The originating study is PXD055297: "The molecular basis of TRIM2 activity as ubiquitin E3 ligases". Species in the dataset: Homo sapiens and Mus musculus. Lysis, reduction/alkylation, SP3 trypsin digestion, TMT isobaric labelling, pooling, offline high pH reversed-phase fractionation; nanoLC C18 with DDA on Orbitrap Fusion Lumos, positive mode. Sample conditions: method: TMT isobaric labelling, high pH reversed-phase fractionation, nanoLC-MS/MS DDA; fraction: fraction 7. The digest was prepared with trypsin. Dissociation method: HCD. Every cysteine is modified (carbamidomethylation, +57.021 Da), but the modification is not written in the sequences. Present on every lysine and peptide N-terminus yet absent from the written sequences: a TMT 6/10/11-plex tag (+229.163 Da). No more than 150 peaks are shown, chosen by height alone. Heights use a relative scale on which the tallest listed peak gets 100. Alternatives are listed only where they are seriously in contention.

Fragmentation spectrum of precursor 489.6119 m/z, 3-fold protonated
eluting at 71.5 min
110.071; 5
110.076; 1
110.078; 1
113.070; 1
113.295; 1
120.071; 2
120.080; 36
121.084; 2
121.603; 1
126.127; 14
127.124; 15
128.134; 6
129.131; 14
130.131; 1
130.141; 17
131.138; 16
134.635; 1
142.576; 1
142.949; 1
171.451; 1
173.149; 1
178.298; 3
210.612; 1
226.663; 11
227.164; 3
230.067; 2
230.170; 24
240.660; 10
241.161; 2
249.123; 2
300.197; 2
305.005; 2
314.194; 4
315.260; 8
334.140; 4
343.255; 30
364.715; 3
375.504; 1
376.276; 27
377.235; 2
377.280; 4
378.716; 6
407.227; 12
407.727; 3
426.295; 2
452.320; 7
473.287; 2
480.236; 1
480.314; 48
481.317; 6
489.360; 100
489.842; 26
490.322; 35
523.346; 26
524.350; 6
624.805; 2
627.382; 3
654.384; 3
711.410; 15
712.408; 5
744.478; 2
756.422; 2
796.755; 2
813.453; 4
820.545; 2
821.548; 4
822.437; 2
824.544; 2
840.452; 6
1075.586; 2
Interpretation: LHFEGMFK - confident, 99%
Molecular formula: C64[13C]8H109N13[15N]2O15S; Share of listed intensity explained: 63%; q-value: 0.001; Termini: one end was not made by the enzyme
Fragment matches: 376.276: y1 +K, 523.346: y2 +F, 654.384: y3 +M, 711.410: y4 +G, 840.452: y5 +E, 343.255: b1 +L, 480.314: b2 +H, 240.660: b2 2+, 627.382: b3 +F, 314.194: b3 2+, 756.422: b4 +E, 378.716: b4 2+, 813.453: b5 +G, 407.227: b5 2+, 822.437: y5-H2O, 315.260: a1, 452.320: a2, 334.140: FEG internal, 110.071: immonium H, 120.080: immonium F, 230.170: intact tag, 126.127: reporter ion, 127.124: reporter ion, 128.134: reporter ion, 129.131: reporter ion, 130.131: reporter ion, 130.141: reporter ion, 131.138: reporter ion, 121.084: immonium F M+1, 241.161: b2 2+ M+1, 377.280: y1 M+1, 407.727: b5 2+ M+1, 481.317: b2 M+1, 524.350: y2 M+1, 712.408: y4 M+1